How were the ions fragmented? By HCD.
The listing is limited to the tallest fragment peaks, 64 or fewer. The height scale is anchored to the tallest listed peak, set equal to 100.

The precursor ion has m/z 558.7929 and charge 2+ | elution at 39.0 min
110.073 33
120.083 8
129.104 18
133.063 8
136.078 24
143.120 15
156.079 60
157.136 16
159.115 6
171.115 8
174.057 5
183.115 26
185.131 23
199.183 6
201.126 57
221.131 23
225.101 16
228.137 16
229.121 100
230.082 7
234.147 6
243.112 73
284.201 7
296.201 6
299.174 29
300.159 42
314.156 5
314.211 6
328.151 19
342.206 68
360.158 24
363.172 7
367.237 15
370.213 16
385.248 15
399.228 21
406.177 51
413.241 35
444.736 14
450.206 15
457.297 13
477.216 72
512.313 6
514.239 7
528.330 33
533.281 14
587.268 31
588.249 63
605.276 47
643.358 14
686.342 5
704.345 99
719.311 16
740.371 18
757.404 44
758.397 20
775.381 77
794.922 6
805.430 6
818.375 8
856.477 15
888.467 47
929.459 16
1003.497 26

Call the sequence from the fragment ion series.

Neutral mass 1115.571 Da (precursor m/z 558.7929, 2+).

The y ions, taken from the C-terminus, build up from water plus a proton (19.018):
y1 156.079: +137.061 = H
y2 243.112: +87.033 = S
y3 406.177: +163.065 = Y
y4 477.216: +71.039 = A
y5 605.276: +128.060 = Q
y6 704.345: +99.069 = V
y7 775.381: +71.036 = A
y8 888.467: +113.086 = L/I
y9 1003.497: +115.030 = D
The gap from the last y ion to the whole peptide (MH+) is 113.08, which corresponds to L/I

b ions, from the N-terminus, starting at a proton (1.007):
b2 229.121: +228.114 = a gap that may be D + L/I, or E + V (this step gives no order)
b3 342.206: +113.085 = L/I
b4 413.241: +71.035 = A
b5 512.313: +99.072 = V

The matched peptide is LDLAVQAYSH, calculated mass 1115.561 Da. Telling L from I takes more than these masses.

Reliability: 0.99
Peak labels: 110.073 is immonium H | 136.078 is immonium Y | 143.120 is internal-AV-CO | 156.079 is y1 | 157.136 is internal-LA-CO | 171.115 is internal-AV | 185.131 is internal-LA | 201.126 is a2 | 225.101 is y2-H2O | 228.137 is internal-VQ | 229.121 is b2 | 243.112 is y2 | 284.201 is internal-LAV | 299.174 is internal-AVQ | 300.159 is internal-DLA | 314.211 is a3 | 342.206 is b3 | 363.172 is internal-QAY | 370.213 is internal-AVQA | 385.248 is a4 | 399.228 is internal-DLAV | 406.177 is y3 | 413.241 is b4 | 444.736 is y8(2+) | 450.206 is internal-QAYS | 477.216 is y4 | 512.313 is b5 | 587.268 is y5-H2O | 588.249 is y5-NH3 | 605.276 is y5 | 704.345 is y6 | 775.381 is y7 | 888.467 is y8 | 1003.497 is y9